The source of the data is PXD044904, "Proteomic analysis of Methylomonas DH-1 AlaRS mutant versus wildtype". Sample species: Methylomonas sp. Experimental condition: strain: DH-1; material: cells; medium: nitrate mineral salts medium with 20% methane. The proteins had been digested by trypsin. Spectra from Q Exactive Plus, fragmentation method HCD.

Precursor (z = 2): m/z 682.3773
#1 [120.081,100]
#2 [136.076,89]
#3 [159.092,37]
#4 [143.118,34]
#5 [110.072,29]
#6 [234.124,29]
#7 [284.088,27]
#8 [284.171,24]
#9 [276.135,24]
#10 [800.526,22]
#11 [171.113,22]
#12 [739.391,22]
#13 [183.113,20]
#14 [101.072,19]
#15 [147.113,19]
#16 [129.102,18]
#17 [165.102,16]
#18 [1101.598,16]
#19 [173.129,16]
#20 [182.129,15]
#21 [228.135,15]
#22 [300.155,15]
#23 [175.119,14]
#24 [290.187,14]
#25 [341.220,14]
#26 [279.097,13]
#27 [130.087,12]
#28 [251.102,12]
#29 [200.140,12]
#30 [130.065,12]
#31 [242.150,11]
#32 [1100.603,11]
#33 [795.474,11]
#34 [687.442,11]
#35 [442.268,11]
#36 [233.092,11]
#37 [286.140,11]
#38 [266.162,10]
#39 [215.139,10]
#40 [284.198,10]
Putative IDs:
  YDN[Deamidated]GILTLNLVK (80%)
  anything else (20%)
Precursor neutral mass: 1362.740 Da
Matched peaks: 136.076 -> Imm-Y, 800.526 -> y7, 147.113 -> y1, 129.102 -> y1-18, 341.220 -> int(LNL), 279.097 -> b2, 130.087 -> y1-17, 251.102 -> a2, 687.442 -> y6, 442.268 -> int(LTLN), 286.140 -> int(N[Deamidated]GI), 284.198 -> int(GIL)